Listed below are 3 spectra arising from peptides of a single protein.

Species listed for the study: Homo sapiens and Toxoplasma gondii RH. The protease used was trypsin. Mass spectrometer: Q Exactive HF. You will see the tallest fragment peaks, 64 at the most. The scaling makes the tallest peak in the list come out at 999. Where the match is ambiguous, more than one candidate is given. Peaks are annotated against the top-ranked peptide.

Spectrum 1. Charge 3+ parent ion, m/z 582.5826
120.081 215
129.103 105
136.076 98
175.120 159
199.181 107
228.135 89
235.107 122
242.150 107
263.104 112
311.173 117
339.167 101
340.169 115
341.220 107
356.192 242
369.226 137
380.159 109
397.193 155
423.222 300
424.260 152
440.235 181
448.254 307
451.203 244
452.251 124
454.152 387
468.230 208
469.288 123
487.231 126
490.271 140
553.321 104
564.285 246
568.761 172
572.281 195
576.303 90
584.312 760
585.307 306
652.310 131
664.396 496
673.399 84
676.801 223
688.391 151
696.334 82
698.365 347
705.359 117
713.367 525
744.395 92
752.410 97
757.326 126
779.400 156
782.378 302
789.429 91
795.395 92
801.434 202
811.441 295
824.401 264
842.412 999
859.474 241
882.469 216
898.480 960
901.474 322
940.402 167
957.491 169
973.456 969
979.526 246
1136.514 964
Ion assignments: imm(F) 120.081, imm(Y) 136.076, y1 175.120, a2 235.107, b2 263.104, y4 448.254, y8^2 487.231, y9^2 568.761, y5 585.307, y11^2 676.801, y6 713.367, y7-H2O 824.401, y7 842.412, y8 973.456, y9 1136.514
Best candidate: FDMSEYMEQHSVSR [very high]

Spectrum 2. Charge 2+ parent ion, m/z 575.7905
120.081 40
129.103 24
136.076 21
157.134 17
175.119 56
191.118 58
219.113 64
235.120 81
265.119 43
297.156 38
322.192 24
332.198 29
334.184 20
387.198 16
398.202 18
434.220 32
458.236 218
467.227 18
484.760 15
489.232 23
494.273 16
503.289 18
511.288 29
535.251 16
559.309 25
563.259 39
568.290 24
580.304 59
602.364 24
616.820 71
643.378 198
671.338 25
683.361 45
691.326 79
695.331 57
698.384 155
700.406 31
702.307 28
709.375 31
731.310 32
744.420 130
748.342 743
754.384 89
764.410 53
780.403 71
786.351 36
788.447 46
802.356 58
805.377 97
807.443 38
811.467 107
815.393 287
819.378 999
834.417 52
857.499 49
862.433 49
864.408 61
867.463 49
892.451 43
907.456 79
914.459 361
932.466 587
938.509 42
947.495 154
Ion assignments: imm(F) 120.081, y1 175.119, a2 191.118, b2 219.113, b3 332.198, y3 434.220, y4 563.259, y5 691.326, y6-NH3 731.310, y6 748.342, y7-NH3 802.356, y7 819.378, y8-H2O 914.459, y8 932.466
Best candidate: AFLAGQEVC[+57.0215]R [very high]

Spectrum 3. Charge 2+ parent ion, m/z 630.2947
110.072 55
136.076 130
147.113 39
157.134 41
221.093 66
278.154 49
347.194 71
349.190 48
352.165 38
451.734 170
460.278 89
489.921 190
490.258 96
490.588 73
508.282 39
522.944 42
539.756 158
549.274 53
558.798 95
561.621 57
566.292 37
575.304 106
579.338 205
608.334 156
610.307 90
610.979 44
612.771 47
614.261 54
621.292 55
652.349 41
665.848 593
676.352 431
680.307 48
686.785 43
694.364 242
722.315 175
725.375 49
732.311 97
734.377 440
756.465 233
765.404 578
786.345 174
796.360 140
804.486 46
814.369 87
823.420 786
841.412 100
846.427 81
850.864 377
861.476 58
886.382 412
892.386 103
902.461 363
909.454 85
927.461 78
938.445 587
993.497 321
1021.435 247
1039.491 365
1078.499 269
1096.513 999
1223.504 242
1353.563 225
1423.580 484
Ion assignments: imm(Y) 136.076, y1 147.113, b2 221.093, y3 347.194, y4 460.278, y10-H2O^2 539.756, y5 575.304, p-H2O^2 621.292, y6 676.352, y7 823.420, y8 938.445, y9 1039.491, y10-H2O 1078.499, y10 1096.513
Best candidate: YGTDFTDLAEK [very high]

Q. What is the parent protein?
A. Heat shock protein, putative (BN1205_076550, A0A0F7V187, Toxoplasma gondii).

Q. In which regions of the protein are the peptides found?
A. AFLAGQEVCR (13-22), YGTDFTDLAEK (163-173), FDMSEYMEQHSVSR (634-647).

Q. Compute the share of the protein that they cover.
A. Residues covered: 35; residues in the protein: 927; coverage: 4%.